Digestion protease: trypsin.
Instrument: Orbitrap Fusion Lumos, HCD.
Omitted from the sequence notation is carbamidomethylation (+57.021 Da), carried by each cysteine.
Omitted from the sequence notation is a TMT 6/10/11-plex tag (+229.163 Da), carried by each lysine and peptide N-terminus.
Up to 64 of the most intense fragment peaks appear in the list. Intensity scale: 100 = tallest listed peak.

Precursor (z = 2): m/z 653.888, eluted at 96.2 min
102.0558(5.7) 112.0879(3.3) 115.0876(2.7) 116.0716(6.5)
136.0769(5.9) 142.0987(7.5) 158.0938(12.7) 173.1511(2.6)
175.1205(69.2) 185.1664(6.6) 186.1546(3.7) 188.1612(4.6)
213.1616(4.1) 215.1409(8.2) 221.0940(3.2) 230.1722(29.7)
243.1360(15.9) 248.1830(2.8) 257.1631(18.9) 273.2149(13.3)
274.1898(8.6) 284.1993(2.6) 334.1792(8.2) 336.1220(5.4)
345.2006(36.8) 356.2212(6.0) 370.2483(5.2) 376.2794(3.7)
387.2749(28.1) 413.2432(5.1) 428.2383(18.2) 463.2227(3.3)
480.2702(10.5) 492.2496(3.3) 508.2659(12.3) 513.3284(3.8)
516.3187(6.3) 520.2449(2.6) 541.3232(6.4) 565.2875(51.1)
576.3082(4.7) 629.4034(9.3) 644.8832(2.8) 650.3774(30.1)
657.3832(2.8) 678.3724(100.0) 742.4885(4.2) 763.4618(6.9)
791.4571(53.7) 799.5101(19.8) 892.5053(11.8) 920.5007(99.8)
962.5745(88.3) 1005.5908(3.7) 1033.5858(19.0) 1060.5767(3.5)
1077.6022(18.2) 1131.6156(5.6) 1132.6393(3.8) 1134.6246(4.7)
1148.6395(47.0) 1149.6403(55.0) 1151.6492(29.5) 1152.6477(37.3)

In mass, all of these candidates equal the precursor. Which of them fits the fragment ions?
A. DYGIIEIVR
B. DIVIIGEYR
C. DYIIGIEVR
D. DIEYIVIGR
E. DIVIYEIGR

DYGIIEIVR, option A.

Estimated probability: 0.99
Fragment ions:
175.1205: y1
274.1898: y2
387.2749: y3
516.3187: y4
629.4034: y5
742.4885: y6
799.5101: y7
962.5745: y8
345.2006: b1
508.2659: b2
565.2875: b3
678.3724: b4
791.4571: b5
920.5007: b6
1033.5858: b7
158.0938: y1-NH3
257.1631: y2-NH3
370.2483: y3-NH3
480.2702: a2
650.3774: a4
763.4618: a5
892.5053: a6
1005.5908: a7
644.8832: p-H2O^2+
185.1664: internal-IV-CO
213.1616: internal-IV
215.1409: internal-IE-CO
221.0940: internal-YG
243.1360: internal-IE
284.1993: internal-GII
334.1792: internal-YGI
356.2212: internal-IIE
413.2432: internal-GIIE
102.0558: Imm-E
112.0879: Imm-R-NH3
136.0769: Imm-Y
230.1722: cleaved tag